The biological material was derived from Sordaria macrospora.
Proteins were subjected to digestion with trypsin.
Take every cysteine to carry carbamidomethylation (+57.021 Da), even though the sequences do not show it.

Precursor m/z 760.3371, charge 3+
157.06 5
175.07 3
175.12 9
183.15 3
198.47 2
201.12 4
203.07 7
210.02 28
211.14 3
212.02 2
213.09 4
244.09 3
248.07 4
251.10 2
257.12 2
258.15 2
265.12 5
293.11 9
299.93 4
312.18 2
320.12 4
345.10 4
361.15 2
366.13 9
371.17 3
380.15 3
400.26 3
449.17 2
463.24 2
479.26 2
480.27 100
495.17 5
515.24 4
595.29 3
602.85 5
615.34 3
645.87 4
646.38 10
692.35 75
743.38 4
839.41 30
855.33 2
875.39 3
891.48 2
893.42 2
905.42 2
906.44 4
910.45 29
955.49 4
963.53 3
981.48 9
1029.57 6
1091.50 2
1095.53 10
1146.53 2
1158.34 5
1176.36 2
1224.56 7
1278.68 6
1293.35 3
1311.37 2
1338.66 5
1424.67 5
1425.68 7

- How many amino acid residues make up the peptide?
  The peptide is 20 residues long.

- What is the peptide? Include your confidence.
  SDYESCISLENAAFPDPAHR [99%]

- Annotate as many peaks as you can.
  - a2, 175.07
- y1, 175.12
- internal-IS, 201.12
- b2, 203.07
- internal-PD, 213.09
- internal-EN, 244.09
- internal-SC, 248.07
- internal-NAA, 257.12
- internal-YE-CO, 265.12
- internal-YE, 293.11
- y2, 312.18
- internal-SCI, 361.15
- b3, 366.13
- internal-YES, 380.15
- y4-NH3, 463.24
- y4, 480.27
- b4, 495.17
- y5, 595.29
- y6, 692.35
- y7, 839.41
- y8-NH3, 893.42
- y8, 910.45
- y9, 981.48
- y10, 1095.53
- y11, 1224.56
- y13, 1424.67
- y13 13C, 1425.68